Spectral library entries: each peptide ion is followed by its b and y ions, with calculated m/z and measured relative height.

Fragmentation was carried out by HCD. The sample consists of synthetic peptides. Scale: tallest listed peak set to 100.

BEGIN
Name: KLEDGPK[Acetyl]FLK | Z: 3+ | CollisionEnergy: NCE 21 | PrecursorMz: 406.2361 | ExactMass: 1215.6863
#Ion m/z	intensity [%]	Ion
407.265	100.0	y3
337.715	72.0	y5++
577.371	68.0	y4
147.113	65.0	y1
543.277	38.0	b5
260.197	36.0	y2
366.226	31.0	y6++
486.256	31.0	b4
674.424	23.0	y5
405.721	18.0	b7++
810.436	16.0	b7
957.504	14.0	b8
204.136	11.0	y3++
371.229	10.0	b3
242.186	9.0	b2
479.256	8.0	b8++
243.632	3.0	b4++
535.798	3.0	b9++
846.472	2.0	y7
423.740	1.0	y7++
731.445	1.0	y6
END

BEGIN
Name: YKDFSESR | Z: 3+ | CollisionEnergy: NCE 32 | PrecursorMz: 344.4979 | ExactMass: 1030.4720
#Ion m/z	intensity [%]	Ion
262.151	100.0	y2
175.119	67.0	y1
391.194	49.0	y3
478.226	30.0	y4
740.321	18.0	y6
407.193	17.0	b3
625.294	16.0	y5
292.166	5.0	b2
END

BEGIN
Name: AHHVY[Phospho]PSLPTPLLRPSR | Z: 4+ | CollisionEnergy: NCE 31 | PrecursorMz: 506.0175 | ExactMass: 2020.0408
#Ion m/z	intensity [%]	Ion
518.817	100.0	y9++
419.767	27.0	y7++
688.260	16.0	b5
667.401	10.0	y12++
618.875	9.0	y11++
346.214	8.0	y9+++
470.290	8.0	y8++
344.634	7.0	b5++
575.359	7.0	y10++
872.345	7.0	b7
346.162	6.0	b3
445.231	6.0	b4
436.676	5.0	b7++
838.526	3.0	y7
985.429	3.0	b8
175.119	2.0	y1
209.103	2.0	b2
393.160	2.0	b6++
493.218	2.0	b8++
END

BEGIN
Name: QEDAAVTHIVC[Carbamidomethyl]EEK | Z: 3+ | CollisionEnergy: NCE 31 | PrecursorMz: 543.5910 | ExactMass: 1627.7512
#Ion m/z	intensity [%]	Ion
593.300	100.0	y10++
686.332	75.0	y12++
508.247	70.0	y8++
457.724	66.0	y7++
664.297	62.0	y5
777.381	58.0	y6
557.782	56.0	y9++
628.819	45.0	y11++
1015.488	32.0	y8
914.440	29.0	y7
276.155	26.0	y2
565.229	25.0	y4
258.108	22.0	b2
147.113	17.0	y1
750.854	13.0	y13++
741.830	9.0	b13++
1114.556	5.0	y9
405.198	4.0	y3
426.696	1.0	b8++
515.210	1.0	b5
1185.593	1.0	y10
END

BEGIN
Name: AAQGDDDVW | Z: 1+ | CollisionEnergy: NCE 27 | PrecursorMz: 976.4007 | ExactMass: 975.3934
#Ion m/z	intensity [%]	Ion
673.242	100.0	b7
772.311	82.0	b8
271.140	29.0	b3
558.215	23.0	b6
443.188	21.0	b5
834.326	18.0	y7
143.081	11.0	b2
328.162	10.0	b4
706.268	7.0	y6
304.166	6.0	y2
205.097	5.0	y1
END

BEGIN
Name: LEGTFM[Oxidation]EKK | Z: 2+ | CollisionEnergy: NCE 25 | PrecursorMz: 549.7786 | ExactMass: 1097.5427
#Ion m/z	intensity [%]	Ion
856.423	100.0	y7
243.134	54.0	b2
428.715	40.0	y7++
493.237	32.0	y8++
985.466	17.0	y8
275.208	15.0	y2
698.354	11.0	y5
147.113	7.0	y1
824.349	7.0	b7
300.155	6.0	b3
799.402	6.0	y6
551.286	4.0	y4
952.444	4.0	b8
401.203	3.0	b4
404.250	2.0	y3
END